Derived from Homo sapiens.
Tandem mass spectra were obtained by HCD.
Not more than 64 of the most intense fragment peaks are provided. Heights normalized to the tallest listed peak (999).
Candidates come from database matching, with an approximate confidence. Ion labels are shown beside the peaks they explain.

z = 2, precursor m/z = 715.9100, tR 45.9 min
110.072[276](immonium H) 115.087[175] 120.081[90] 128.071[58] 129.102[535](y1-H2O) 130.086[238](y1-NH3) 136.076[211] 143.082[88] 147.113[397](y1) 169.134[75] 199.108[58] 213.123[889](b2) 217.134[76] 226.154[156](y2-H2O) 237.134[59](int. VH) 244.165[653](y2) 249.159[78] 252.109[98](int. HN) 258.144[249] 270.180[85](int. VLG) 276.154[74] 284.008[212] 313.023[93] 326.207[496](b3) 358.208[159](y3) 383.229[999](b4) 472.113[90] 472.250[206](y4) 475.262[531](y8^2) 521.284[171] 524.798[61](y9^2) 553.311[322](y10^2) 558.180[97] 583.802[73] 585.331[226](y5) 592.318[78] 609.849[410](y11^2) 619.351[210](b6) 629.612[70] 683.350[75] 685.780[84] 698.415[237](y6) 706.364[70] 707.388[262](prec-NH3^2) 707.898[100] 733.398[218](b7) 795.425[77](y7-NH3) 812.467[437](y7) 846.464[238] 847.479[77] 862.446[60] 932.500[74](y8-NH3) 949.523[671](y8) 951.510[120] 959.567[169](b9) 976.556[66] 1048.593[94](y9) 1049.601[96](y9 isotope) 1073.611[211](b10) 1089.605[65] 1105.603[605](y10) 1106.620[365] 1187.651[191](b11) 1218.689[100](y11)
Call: [Acetyl]-AVLGVHNLLNNPK (prob. 0.99)
PTMs: acetylation on the N-terminus | Elemental formula: C64H107N19O18 | Matched intensity: 75% | Source protein: Tropomodulin-2 (TMOD2, Q9NZR1) | Residues: 136-148 | Species: Homo sapiens | Residues the ladder does not order: A1-V2